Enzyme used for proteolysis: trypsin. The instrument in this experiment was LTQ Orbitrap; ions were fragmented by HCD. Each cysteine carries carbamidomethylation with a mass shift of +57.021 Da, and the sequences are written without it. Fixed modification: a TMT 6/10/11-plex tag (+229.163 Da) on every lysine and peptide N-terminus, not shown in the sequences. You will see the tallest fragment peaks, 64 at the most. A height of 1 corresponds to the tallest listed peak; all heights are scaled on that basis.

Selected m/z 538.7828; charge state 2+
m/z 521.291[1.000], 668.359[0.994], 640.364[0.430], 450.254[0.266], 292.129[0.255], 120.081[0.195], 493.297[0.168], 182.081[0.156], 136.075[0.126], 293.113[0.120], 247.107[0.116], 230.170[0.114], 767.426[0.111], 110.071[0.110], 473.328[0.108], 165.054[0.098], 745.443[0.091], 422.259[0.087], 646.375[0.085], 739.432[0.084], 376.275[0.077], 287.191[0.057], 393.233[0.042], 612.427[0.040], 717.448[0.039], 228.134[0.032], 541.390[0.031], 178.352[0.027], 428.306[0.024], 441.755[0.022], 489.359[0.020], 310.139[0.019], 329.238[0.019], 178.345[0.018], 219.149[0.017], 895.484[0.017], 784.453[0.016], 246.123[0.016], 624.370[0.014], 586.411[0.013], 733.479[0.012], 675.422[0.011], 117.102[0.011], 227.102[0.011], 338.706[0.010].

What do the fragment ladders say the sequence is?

Precursor m/z = 538.7828, charge = 2+, neutral mass = 1075.551 Da.

b ladder (N-terminus first), start = proton (1.007):
b1 287.191: +286.184 = G with the terminal +229.16
b2 450.254: +163.063 = Y
b3 521.291: +71.037 = A
b4 668.359: +147.068 = F
b5 767.426: +99.067 = V
b6 895.484: +128.058 = Q
From the final b ion to the whole peptide (MH+ minus water): 163.06 = Y

Spectrum assigned to GYAFVQY (calc. 1075.554 Da).

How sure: firm, 99%
Marked peaks:
521.29 b3
668.36 b4
640.36 a4
450.25 b2
292.13 y2-H2O
120.08 immonium F
493.30 a3
182.08 y1
136.08 immonium Y
293.11 y2-NH3
230.17 tag ion
767.43 b5
422.26 a2
739.43 a5
287.19 b1
228.13 internal VQ
310.14 y2
895.48 b6